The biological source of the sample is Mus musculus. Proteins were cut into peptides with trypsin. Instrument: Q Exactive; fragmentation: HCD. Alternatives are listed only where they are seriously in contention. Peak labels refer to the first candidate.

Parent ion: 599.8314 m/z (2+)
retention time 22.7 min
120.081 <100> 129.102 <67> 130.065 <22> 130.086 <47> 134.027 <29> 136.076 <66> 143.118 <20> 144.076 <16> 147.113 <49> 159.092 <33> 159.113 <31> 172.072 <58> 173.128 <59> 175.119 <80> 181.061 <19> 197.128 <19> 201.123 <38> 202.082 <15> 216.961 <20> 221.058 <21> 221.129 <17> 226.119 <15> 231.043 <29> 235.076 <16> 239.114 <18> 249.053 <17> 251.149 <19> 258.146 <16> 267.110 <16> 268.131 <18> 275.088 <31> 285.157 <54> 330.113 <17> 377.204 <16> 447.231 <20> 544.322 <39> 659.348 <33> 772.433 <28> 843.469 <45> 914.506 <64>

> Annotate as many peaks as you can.
mz,ion
144.076,a2+
172.072,b2+
175.119,y1+
268.131,b3-NH3+
285.157,b3+
544.322,y5+
659.348,y6+
772.433,y7+
843.469,y8+
914.506,y9+

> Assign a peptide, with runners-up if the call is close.
NGLAALDANIAR, confident

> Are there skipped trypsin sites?
No site was missed.

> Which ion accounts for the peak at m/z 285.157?
You are looking at b3+ at m/z 285.157, which corresponds to the first 3 residues (NGL), charge 1+.